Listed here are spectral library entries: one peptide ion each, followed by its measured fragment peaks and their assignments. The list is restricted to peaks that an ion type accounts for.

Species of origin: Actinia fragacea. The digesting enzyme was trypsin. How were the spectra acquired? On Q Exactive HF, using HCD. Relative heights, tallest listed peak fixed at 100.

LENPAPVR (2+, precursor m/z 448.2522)
539.327:100.0 <y5+>
653.370:73.3 <y6+>
215.138:59.8 <a2+>
243.133:41.9 <b2+>
371.238:22.4 <y3+>
175.118:21.2 <y1+>
270.168:20.2 <y5++>
782.412:17.3 <y7+>
102.055:15.4 <imm(E)>
442.276:14.6 <y4+>
354.212:9.0 <y3-NH3+>
197.128:8.3 <internal-PV>
169.096:6.8 <internal-PA>
357.176:6.0 <b3+>
212.102:5.7 <internal-NP>
318.676:5.4 <y6-NH3++>
Confidence: 0.99

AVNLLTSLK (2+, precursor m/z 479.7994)
143.117:100.0 <a2+>
788.482:48.2 <y7+>
171.112:29.0 <b2+>
561.359:21.9 <y5+>
147.112:20.0 <y1+>
674.441:19.4 <y6+>
285.155:19.4 <b3+>
129.102:14.7 <y1-H2O+>
347.227:10.8 <y3+>
771.456:10.4 <y7-NH3+>
448.273:9.8 <y4+>
Confidence: 0.99